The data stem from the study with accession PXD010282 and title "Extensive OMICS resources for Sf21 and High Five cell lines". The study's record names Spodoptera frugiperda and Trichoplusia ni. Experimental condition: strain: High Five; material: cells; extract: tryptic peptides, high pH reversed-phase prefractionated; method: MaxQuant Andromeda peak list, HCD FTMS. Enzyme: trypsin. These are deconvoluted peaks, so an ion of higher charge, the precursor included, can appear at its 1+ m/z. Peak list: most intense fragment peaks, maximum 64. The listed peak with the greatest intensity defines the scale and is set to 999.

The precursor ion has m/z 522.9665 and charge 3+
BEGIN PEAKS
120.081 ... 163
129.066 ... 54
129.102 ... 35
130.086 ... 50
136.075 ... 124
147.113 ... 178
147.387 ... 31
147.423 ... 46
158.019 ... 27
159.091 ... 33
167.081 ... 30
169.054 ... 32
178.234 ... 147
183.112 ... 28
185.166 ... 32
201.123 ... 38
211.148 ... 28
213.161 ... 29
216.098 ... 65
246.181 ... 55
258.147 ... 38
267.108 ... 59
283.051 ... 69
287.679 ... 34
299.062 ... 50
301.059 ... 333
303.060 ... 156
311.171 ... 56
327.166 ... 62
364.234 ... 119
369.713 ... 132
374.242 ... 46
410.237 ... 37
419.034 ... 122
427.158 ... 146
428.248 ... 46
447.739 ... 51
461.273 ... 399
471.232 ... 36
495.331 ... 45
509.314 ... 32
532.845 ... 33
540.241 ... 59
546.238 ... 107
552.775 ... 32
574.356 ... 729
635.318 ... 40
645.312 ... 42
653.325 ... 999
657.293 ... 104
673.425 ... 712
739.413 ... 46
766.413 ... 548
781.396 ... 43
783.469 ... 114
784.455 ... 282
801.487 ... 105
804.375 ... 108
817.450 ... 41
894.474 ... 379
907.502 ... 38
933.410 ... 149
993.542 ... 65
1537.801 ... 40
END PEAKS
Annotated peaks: 129.102 y1-H2O; 130.086 y1-NH3; 147.113 y1; 183.112 int(LS-H2O); 185.166 int(VL-CO); 201.123 int(LS); 213.161 int(VL); 216.098 int(SQ); 246.181 y2; 287.679 y5 2+; 327.166 b6 2+; 364.234 b3; 374.242 y3; 427.158 int(HSSD); 428.248 int(QVLS); 447.739 b8 2+; 461.273 y4; 574.356 y5; 635.318 b6-H2O; 653.325 b6; 673.425 y6; 766.413 b7; 783.469 y7-H2O; 784.455 y7-NH3; 801.487 y7; 894.474 b8; 993.542 b9
Rank 1: ILHSSDIQVLSQVK (0.99)
Elemental formula: C69H119N19O22
Explained intensity: 66%
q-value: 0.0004
Species: Trichoplusia ni
Specificity: one end was not made by the enzyme
Residues whose order the peaks leave open: I1-H3, S4-D6